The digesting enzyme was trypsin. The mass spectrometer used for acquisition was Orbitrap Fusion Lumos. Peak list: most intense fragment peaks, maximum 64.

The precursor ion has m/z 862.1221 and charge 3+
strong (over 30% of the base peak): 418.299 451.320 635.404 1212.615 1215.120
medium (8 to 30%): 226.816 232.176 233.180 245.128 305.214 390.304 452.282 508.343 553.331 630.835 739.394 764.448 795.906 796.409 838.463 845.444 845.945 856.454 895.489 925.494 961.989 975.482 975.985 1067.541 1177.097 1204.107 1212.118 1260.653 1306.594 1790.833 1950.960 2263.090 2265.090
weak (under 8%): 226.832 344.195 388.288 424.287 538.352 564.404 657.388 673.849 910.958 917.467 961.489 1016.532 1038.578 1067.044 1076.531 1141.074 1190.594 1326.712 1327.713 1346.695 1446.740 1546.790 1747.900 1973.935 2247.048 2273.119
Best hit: (tmtpro)-FTGEVSLTGQPFVMEPSK(tmtpro) plus a sodium ion in place of a proton (+21.982 Da), site not determined [0.90]
Observed mass: 2583.344 Da
Fragment matches:
m/z 451.320: y1
m/z 538.352: y2
m/z 635.404: y3
m/z 917.467: y5
m/z 1016.532: y6
m/z 1260.653: y8
m/z 630.835: y8(2+)
m/z 1546.790: y11
m/z 1067.044: y17(2+)
m/z 452.282: b1
m/z 553.331: b2
m/z 739.394: b4
m/z 838.463: b5
m/z 925.494: b6
m/z 1038.578: b7
m/z 424.287: a1
m/z 856.454: p-NH3(3+)
m/z 344.195: internal PFV
m/z 305.214: whole tag
m/z 1067.541: y17(2+) isotope